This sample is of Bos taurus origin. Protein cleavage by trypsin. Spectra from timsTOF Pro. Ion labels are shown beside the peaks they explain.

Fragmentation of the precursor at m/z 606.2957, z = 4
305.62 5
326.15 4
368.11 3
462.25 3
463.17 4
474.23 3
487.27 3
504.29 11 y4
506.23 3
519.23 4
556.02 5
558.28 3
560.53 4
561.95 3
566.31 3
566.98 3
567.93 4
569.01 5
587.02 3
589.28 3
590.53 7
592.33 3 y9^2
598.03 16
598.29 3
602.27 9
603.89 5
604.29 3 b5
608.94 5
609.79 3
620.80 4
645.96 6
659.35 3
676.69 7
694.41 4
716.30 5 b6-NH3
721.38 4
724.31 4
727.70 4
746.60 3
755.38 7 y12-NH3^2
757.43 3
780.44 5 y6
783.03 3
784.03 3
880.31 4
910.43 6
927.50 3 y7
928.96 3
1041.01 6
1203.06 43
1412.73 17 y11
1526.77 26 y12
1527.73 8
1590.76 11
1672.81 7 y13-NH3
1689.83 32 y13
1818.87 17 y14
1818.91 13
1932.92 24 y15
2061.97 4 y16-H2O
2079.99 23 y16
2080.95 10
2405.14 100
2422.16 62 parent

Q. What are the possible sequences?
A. WGVFNEYNNDQKFYLSNKR [99%]